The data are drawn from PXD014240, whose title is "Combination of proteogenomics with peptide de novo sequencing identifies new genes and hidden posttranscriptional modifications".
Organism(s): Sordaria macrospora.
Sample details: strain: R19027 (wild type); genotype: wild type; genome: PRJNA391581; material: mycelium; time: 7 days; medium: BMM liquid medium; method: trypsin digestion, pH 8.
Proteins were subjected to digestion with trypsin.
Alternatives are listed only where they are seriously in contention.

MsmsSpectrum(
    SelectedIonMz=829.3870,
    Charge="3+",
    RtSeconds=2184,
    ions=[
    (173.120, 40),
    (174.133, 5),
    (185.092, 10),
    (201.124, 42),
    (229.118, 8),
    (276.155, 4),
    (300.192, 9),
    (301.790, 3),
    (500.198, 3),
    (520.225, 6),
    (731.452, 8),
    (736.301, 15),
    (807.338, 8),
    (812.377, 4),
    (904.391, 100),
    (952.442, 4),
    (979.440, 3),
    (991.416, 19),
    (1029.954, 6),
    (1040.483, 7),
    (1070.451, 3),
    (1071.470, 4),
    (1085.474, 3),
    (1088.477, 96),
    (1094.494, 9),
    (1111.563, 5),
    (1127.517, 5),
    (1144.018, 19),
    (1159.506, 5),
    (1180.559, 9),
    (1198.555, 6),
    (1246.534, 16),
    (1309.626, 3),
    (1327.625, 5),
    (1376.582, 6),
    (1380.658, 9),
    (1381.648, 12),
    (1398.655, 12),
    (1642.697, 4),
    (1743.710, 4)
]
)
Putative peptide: SIVETTITHEESAPSPASEDEEK (0.99)
Modifications: none
Monoisotopic mass: 2485.1344 Da
Explained intensity: 68%
Precursor neutral mass: 2485.139 Da
Order taken from the database: S1-I2, E4-E10, S18-E19, D20-E21, E22-K23
Identified fragments: internal PS at 185.092, b2 at 201.124, internal VE at 229.118, y2 at 276.155, b3 at 300.192, internal PASED at 500.198, y4 at 520.225, y6 at 736.301, y7 at 807.338, y8 at 904.391, y9 at 991.416, y10-H2O at 1070.451, y20-NH3 2+ at 1085.474, y10 at 1088.477, b10 at 1111.563, y11 at 1159.506, y12 at 1246.534, b12-H2O at 1309.626, b12 at 1327.625, b13-H2O at 1380.658